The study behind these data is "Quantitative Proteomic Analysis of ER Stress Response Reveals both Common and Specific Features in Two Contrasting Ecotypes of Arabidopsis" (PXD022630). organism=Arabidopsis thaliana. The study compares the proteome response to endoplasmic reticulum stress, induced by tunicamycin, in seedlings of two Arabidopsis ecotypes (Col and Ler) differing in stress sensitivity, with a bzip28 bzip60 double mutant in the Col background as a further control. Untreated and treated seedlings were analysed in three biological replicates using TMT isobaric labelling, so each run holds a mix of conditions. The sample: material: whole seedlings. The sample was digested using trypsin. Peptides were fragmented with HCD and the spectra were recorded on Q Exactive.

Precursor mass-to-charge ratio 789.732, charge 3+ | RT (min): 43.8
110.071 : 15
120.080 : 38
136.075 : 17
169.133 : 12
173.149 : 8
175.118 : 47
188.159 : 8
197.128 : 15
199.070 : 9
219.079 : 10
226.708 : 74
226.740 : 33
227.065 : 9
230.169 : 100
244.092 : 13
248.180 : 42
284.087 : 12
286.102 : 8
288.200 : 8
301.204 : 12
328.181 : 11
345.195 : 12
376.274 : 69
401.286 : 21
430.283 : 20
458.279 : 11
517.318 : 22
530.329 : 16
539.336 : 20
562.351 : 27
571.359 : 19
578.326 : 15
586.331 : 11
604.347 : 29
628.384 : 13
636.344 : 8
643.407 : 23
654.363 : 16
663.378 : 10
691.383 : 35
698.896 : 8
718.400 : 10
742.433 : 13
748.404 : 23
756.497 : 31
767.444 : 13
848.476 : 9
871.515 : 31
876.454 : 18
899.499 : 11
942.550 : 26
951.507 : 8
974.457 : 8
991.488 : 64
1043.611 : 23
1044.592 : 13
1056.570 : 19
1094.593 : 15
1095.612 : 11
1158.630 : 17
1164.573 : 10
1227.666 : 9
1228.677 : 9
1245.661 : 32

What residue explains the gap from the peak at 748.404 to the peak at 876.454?
It works out to 128.050, which fits glutamine (Q) (residue mass 128.059).

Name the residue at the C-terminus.
Arginine, written R.

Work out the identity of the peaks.
175.12 [y(1) +R]; 288.20 [y(2) +I]; 401.29 [y(3) +I]; 530.33 [y(4) +E]; 643.41 [y(5) +L]; 756.50 [y(6) +L]; 871.52 [y(7) +D]; 942.55 [y(8) +A]; 1043.61 [y(9) +T]; 1158.63 [y(10) +D]; 1245.66 [y(11) +S]; 430.28 [b(2) +[TMT6plex]-SL]; 517.32 [b(3) +S]; 604.35 [b(4) +S]; 691.38 [b(5) +S]; 748.40 [b(6) +G]; 876.45 [b(7) +Q]; 991.49 [b(8) +D]; 1227.67 [y(11)-H2O]; 586.33 [b(4)-H2O]; 974.46 [b(8)-NH3]; 663.38 [a(5)]; 230.17 [tag ion]; 1228.68 [y(11)-H2O isotope]

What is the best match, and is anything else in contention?
[TMT6plex]-SLSSSGQDMSDTADLLEIIR - firm

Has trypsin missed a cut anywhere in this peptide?
There are none.

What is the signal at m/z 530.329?
The ion y(4) accounts for m/z 530.329: the last 4 residues (EIIR), charge 1+.

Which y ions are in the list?
y1, y2, y3, y4, y5, y6, y7, y8, y9, y10 and y11.

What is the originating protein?
Neurochondrin family protein (At4g32050, A0A654FUU3), residues 579 to 598 (other genes whose proteins hold it: 4).